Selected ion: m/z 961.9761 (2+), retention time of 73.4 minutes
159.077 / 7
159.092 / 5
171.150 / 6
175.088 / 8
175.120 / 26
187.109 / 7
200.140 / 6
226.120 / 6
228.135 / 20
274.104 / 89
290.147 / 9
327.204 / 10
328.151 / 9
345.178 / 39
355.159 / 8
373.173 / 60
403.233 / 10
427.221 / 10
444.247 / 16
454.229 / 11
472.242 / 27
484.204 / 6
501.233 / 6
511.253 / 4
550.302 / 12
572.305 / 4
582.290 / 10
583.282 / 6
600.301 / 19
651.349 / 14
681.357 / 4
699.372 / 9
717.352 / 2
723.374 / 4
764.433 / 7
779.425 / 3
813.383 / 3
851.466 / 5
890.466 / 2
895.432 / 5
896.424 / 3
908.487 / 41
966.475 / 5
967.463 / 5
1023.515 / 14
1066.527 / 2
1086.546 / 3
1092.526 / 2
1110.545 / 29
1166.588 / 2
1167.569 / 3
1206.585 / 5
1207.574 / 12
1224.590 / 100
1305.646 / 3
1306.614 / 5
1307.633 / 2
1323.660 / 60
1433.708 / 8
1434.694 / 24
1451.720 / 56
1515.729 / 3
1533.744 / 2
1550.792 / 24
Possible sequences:
* TGDVVQVNSDGSLTFLDR	very high
PTMs: none | Chemical formula: C81H131N23O31 | Calculated mass: 1921.9381 Da | Intensity explained: 86% | Bonds covered: 16 of 17 | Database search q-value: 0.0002 | Protein: Acyl-CoA synthetase (PF3D7_0731600, Q8I6Z1) | Position in protein: 558-575 | Organism: Plasmodium falciparum | Stretches of unproven order: T1-G2
Peak labels:
159.08 → b2
175.12 → y1
200.14 → int. VQ-CO
228.14 → int. VQ
274.10 → b3
290.15 → y2
327.20 → int. VVQ
345.18 → a4
355.16 → b4-H2O
373.17 → b4
403.23 → y3
444.25 → a5
454.23 → b5-H2O
472.24 → b5
550.30 → y4
572.31 → a6
582.29 → b6-H2O
600.30 → b6
651.35 → y5
681.36 → b7-H2O
699.37 → b7
717.35 → y13-H2O++
764.43 → y6
851.47 → y7
908.49 → y8
1023.52 → y9
1110.55 → y10
1206.59 → y11-H2O
1207.57 → y11-NH3
1224.59 → y11
1305.65 → y12-H2O
1323.66 → y12
1433.71 → y13-H2O
1434.69 → y13-NH3
1451.72 → y13
1550.79 → y14

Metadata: The biological source of the sample is Plasmodium falciparum 3D7. The sample: strain: 3D7. Peptides were generated by digestion with trypsin. Acquisition: HCD on Q Exactive HF-X.